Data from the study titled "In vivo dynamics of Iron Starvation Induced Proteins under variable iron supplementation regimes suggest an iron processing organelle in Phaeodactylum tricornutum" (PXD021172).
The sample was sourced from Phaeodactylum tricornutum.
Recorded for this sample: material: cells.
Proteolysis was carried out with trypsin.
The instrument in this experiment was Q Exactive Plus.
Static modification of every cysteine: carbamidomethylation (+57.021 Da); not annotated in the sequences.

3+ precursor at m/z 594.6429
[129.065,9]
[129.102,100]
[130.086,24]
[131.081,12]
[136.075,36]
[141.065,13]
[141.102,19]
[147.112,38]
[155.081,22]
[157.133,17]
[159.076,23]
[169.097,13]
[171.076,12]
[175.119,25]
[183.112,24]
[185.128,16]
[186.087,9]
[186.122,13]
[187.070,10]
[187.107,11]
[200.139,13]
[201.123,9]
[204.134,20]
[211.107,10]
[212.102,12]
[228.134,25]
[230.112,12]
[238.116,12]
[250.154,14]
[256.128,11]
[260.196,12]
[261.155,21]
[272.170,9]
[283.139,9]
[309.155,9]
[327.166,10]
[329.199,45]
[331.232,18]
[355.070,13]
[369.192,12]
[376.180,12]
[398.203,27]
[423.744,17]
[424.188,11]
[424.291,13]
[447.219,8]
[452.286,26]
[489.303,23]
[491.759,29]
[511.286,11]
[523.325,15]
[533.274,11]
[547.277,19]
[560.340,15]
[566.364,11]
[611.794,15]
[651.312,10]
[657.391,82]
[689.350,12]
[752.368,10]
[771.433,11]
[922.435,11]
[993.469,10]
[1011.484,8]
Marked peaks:
  147.112 y1 +K
  260.196 y2 +L
  331.232 y3 +A
  489.303 y5 +SA
  560.340 y6 +A
  657.391 y7 +P
  329.199 y7 2+
  771.433 y8 +N
  228.134 b2 +LN
  651.312 b6
  752.368 b7 +T
  1011.484 b10 +TSA
  611.794 b12 2+ +NP
  129.102 y1-H2O
  130.086 y1-NH3
  211.107 b2-NH3
  922.435 b9-H2O
  993.469 b10-H2O
  200.139 a2
  212.102 int. ASA-H2O
  230.112 int. ASA
  238.116 int. PAS-H2O
  256.128 int. PAS
  283.139 int. ANP
  327.166 int. PASA
  398.203 int. PASAA
  511.286 int. PASAAL
Best hit: LNASHQTTSANPASAALK
Reliability: 0.99
Other possibilities: n/a
Elemental formula: C74H124N24O27
Theoretical neutral mass: 1780.9068 Da
Error: +0.1 ppm
Explained intensity: 50%
Cleavages seen: 10 of 17
Precursor neutral mass: 1780.907 Da
Order not fixed by the main ion series: L1-N2, A3-Q6, T8-A10, S14-A15